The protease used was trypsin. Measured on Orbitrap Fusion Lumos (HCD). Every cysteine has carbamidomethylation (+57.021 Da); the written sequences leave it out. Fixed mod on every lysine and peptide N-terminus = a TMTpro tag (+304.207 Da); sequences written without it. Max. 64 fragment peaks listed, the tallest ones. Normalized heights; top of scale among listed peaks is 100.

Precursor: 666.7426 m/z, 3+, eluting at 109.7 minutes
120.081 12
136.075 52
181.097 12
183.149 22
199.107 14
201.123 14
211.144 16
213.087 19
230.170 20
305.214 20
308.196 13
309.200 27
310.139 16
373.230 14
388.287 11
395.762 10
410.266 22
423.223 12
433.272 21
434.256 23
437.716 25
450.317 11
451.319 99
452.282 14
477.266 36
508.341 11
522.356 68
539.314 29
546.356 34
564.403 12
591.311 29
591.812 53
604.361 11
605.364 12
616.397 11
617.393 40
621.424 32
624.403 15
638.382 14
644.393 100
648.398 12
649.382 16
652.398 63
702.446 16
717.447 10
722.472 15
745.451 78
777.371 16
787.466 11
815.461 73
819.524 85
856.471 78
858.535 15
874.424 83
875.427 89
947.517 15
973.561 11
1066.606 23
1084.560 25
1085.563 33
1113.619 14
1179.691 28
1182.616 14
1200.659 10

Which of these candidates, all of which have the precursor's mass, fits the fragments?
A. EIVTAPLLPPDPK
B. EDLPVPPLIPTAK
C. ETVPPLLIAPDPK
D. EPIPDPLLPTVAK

Which one? D, EPIPDPLLPTVAK. Matching the b and y ions to the spectrum gives 2 for A, 3 for B, 2 for C and 11 for D.

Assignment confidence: 0.99
Marked peaks:
m/z 305.214: intact tag
m/z 308.196: internal-PIP
m/z 310.139: internal-PDP
m/z 410.266: y5++
m/z 423.223: internal-PIPD
m/z 434.256: b1
m/z 451.319: y1
m/z 452.282: y10+++
m/z 522.356: y2
m/z 616.397: a3
m/z 621.424: y3
m/z 644.393: b3
m/z 722.472: y4
m/z 819.524: y5
m/z 856.471: b5
m/z 1066.606: b7
m/z 1179.691: b8